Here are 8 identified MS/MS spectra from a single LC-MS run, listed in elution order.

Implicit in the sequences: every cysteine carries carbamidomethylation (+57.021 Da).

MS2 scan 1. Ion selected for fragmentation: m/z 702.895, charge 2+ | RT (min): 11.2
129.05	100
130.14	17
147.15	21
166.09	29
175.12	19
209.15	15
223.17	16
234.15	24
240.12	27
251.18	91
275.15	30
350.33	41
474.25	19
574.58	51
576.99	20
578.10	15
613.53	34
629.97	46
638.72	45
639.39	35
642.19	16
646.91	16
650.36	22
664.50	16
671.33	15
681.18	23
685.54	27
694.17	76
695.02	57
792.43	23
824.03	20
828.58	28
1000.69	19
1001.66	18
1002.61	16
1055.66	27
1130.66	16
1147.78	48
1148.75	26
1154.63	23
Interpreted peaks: 147.15 y1, 275.15 y3, 613.53 y6, 828.58 y8, 1000.69 y10, 1147.78 y11, 574.58 y11(2+), 638.72 y12(2+), 792.43 b7, 1002.61 b9, 1130.66 b10, 129.05 y1-H2O, 240.12 b2-H2O, 629.97 b12(2+) or y12-H2O(2+), 694.17 parent-H2O(2+), 1148.75 y11 iso1
Leading candidate: KEFGDSKPLKGAK
Assignment confidence: 99%
Backbone bonds with an ion: 8 of 12 | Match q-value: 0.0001 | Taxon: Exaiptasia diaphana

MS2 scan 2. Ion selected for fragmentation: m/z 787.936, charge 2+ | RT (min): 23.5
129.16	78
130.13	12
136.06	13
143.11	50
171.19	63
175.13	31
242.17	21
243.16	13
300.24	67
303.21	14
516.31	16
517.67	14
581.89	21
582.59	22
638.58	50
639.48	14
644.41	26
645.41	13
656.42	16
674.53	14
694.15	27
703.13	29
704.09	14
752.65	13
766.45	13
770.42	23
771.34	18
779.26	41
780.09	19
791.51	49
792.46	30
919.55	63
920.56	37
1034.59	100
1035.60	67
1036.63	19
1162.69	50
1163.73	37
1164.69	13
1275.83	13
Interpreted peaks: 175.13 y1, 303.21 y3, 516.31 y5, 644.41 y6, 791.51 y7, 919.55 y8, 1034.59 y9, 1162.69 y10, 581.89 y10(2+), 1275.83 y11, 638.58 y11(2+), 703.13 y12(2+), 752.65 y13(2+), 171.19 b2, 300.24 b3, 656.42 b6, 694.15 y12-H2O(2+), 766.45 b7-H2O, 143.11 a2, 779.26 parent-H2O(2+), 645.41 y6 iso1, 792.46 y7 iso1, 920.56 y8 iso1, 1035.60 y9 iso1, 1163.73 y10 iso1
Leading candidate: AVELKDKFQNVGAR
Assignment confidence: 99%
Backbone bonds with an ion: 11 of 13 | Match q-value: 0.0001 | Taxon: Exaiptasia diaphana

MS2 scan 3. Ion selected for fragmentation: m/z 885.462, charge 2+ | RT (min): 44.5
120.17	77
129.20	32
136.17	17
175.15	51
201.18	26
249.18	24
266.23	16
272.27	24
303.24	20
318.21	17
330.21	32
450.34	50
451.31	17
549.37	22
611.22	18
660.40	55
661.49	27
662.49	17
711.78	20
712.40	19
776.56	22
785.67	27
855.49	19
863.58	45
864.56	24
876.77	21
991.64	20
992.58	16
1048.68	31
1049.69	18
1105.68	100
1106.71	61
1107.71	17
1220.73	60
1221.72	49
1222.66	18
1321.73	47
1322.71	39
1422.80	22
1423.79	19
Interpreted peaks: 175.15 y1, 303.24 y2, 450.34 y3, 549.37 y4, 662.49 y5, 776.56 y6, 863.58 y7, 991.64 y8, 1048.68 y9, 1105.68 y10, 1220.73 y11, 611.22 y11(2+), 1321.73 y12, 1422.80 y13, 711.78 y13(2+), 785.67 y14(2+), 201.18 b2, 330.21 b3-H2O, 876.77 parent-H2O(2+), 120.17 Imm-F, 451.31 y3 iso1, 864.56 y7 iso1, 1049.69 y9 iso1, 1106.71 y10 iso1, 1322.71 y12 iso1, 1423.79 y13 iso1
Leading candidate: LSFTTDGGQSNLVFKR
Assignment confidence: 99%
Backbone bonds with an ion: 14 of 15 | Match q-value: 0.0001 | Taxon: Exaiptasia diaphana

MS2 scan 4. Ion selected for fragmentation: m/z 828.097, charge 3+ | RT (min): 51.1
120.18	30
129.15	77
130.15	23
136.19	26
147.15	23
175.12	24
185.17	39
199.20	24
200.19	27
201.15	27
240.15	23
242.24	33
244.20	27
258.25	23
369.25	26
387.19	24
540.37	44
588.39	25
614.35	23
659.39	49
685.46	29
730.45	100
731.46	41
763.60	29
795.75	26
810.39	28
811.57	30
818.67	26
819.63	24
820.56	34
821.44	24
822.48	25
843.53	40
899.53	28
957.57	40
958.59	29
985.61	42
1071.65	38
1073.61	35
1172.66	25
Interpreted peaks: 175.12 y1, 588.39 y6, 659.39 y7, 730.45 y8, 843.53 y9, 957.57 y10, 1071.65 y11, 899.53 y18(2+), 185.17 b2, 685.46 b6, 763.60 b14(2+), 820.56 b15(2+), 811.57 b15-H2O(2+), 822.48 parent-H2O(3+), 120.18 Imm-F, 731.46 y8 iso1, 958.59 y10 iso1
Leading candidate: [Acetyl]-AAESKRPPGFTNLNNLAAAEVGGR
Assignment confidence: 90%
Backbone bonds with an ion: 9 of 23 | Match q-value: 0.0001 | Taxon: Exaiptasia diaphana

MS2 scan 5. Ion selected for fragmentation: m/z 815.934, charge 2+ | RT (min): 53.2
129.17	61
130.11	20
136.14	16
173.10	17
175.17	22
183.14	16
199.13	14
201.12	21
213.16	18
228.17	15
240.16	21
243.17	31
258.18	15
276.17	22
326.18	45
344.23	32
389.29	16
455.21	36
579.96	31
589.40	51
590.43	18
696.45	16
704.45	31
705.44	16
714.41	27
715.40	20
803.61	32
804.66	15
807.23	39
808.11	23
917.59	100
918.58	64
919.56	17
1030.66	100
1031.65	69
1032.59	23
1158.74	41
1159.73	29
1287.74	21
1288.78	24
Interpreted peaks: 175.17 y1, 276.17 y2, 389.29 y3, 589.40 y5, 704.45 y6, 803.61 y7, 917.59 y8, 1030.66 y9, 1158.74 y10, 579.96 y10(2+), 1287.74 y11, 243.17 b2, 344.23 b3, 714.41 b6, 258.18 y2-H2O, 326.18 b3-H2O, 455.21 b4-H2O, 696.45 b6-H2O, 807.23 parent-H2O(2+), 590.43 y5 iso1, 705.44 y6 iso1, 804.66 y7 iso1, 918.58 y8 iso1, 1031.65 y9 iso1, 1159.73 y10 iso1
Leading candidate: [Acetyl]-AETEKLNVDSIITR
Assignment confidence: 99%
Backbone bonds with an ion: 11 of 13 | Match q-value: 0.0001 | Taxon: Exaiptasia diaphana

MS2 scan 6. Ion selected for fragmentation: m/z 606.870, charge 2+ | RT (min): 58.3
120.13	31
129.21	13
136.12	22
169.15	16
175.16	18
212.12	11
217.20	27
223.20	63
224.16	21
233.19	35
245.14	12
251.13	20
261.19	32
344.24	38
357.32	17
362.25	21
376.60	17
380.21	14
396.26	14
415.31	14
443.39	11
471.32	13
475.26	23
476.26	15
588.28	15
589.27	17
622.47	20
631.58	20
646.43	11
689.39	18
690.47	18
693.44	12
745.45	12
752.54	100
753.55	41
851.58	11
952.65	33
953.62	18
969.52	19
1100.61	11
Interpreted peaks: 357.32 y3, 471.32 y4, 752.54 y7, 851.58 y8, 952.65 y9, 261.19 b2, 362.25 b3, 953.62 b9, 129.21 y1-H2O, 344.24 b3-H2O, 443.39 b4-H2O, 233.19 a2, 120.13 Imm-F, 753.55 y7 iso1
Leading candidate: IFTVPIANPLK
Assignment confidence: 99%
Backbone bonds with an ion: 6 of 10 | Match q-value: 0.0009 | Taxon: Exaiptasia diaphana

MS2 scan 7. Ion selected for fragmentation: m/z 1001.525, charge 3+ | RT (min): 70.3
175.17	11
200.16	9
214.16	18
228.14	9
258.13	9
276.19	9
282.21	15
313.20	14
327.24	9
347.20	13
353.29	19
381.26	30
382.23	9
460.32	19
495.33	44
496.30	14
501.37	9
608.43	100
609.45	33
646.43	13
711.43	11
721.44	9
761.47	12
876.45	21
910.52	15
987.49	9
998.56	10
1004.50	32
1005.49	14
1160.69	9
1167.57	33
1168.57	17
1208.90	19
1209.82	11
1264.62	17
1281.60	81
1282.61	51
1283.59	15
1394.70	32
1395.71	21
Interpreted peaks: 175.17 y1, 276.19 y2, 347.20 y3, 460.32 y4, 646.43 y6, 761.47 y7, 381.26 y7(2+), 876.45 y8, 1004.50 y9, 1167.57 y10, 1281.60 y11, 1394.70 y12, 910.52 y16(2+), 258.13 y2-H2O, 987.49 y9-NH3, 1264.62 y11-NH3, 1005.49 y9 iso1, 1168.57 y10 iso1, 1282.61 y11 iso1, 1395.71 y12 iso1
Leading candidate: LAEPSLMLKQAVVNLINYQDDADLATR picked at isotope +1
Assignment confidence: 90%
Backbone bonds with an ion: 12 of 26

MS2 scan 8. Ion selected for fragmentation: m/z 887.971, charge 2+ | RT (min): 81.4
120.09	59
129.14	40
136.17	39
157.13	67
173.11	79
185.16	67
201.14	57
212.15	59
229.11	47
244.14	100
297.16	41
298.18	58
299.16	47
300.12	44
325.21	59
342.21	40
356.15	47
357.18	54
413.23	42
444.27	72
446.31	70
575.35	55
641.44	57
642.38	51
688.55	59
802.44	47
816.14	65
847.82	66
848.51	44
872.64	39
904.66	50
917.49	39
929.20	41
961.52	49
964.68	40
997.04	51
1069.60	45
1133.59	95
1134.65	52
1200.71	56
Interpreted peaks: 446.31 y3, 688.55 y5, 1200.71 y10, 185.16 b2, 129.14 y1-H2O, 157.13 a2, 575.35 y4 or b5, 1069.60 b10-H2O or y9-NH3, 120.09 Imm-F
Leading candidate: ALDQFNGDLLIELWK
Assignment confidence: 90%
Backbone bonds with an ion: 4 of 14 | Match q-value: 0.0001 | Taxon: Exaiptasia diaphana

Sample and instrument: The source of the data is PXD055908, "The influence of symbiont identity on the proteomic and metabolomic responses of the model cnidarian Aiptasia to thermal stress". The sample was obtained from Exaiptasia diaphana. Host fraction separated from symbionts by centrifugation, freeze-dried; proteins from metabolite-extraction pellet by filter-aided prep (SDC, reduction, alkylation, trypsin), C18 desalting; nanoLC C18 gradient, Orbitrap Fusion Lumos DDA top-20 HCD, ion-trap MS2. Conditions of this sample: material: host tissue fraction (symbionts removed). The proteins were cleaved with trypsin. MS/MS on Orbitrap Fusion Lumos, fragmentation by HCD. MS2 resolution: low (0.5 m/z tolerance).